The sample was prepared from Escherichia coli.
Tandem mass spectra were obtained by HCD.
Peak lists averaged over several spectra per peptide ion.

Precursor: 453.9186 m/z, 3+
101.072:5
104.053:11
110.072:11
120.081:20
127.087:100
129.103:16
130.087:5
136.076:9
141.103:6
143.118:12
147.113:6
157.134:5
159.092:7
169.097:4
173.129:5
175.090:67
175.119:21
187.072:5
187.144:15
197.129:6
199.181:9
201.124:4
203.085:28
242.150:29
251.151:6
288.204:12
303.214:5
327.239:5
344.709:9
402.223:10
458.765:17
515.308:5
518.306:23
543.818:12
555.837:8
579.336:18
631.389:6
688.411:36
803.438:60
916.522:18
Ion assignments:
175.119 y1+ +R
303.214 y2+ +K
518.306 y4+ +SQ
631.389 y5+ +I
688.411 y6+ +G
344.709 y6++
803.438 y7+ +D
402.223 y7++
916.522 y8+ +I
458.765 y8++
515.308 y9++ +L
543.818 y10++ +G
579.336 y11++ +A
203.085 b2+ +AM
175.090 a2+
173.129 internal-IS-CO
201.124 internal-IS
242.150 internal-AGL
101.072 imm(Q)
104.053 imm(M)
Potential peptides:
- AMAGLIDGISQKR [99%]
Modified residues: none
Chemical formula: C57H102N18O18S
Calculated mass: 1358.7340 Da
Explained intensity: 59%
Bond coverage: 10 of 12
Source protein: D-cysteine desulfhydrase (dcyD, P76316)
Protein positions: 291-303
Organism: Escherichia coli
Order not fixed by the main ion series: A1-M2, S10-Q11